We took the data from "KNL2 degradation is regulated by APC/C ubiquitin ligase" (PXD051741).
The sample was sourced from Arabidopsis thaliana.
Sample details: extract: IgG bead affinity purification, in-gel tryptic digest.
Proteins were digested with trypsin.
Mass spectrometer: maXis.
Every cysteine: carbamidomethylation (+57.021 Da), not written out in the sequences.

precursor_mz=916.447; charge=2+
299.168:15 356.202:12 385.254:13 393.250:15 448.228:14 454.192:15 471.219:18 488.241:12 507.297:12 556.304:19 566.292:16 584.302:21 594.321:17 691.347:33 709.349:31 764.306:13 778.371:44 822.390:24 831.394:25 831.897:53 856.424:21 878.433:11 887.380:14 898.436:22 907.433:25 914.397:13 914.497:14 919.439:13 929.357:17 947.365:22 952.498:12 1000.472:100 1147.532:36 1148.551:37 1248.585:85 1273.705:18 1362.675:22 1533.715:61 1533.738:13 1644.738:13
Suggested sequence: GLQN(+0.98)GLTFGSFDSNFVK - fairly high, 95%
Backbone bonds with an ion: 11 of 16 | Residues whose order the peaks leave open: G1-L2, N4-G5, G9-S10, F15-K17
Ions assigned: 299.168 = b3 | 393.250 = y3 | 454.192 = b5-NH3 | 471.219 = b5 | 507.297 = y4 | 556.304 = a6 | 566.292 = b6-H2O | 584.302 = b6 | 594.321 = y5 | 691.347 = y6-H2O | 709.349 = y6 | 822.390 = y15-H2O(2+) | 831.394 = y15(2+) | 856.424 = y7 | 907.433 = p-H2O(2+) | 1000.472 = y9 | 1147.532 = y10 | 1248.585 = y11 | 1533.715 = y14 | 1644.738 = y15-NH3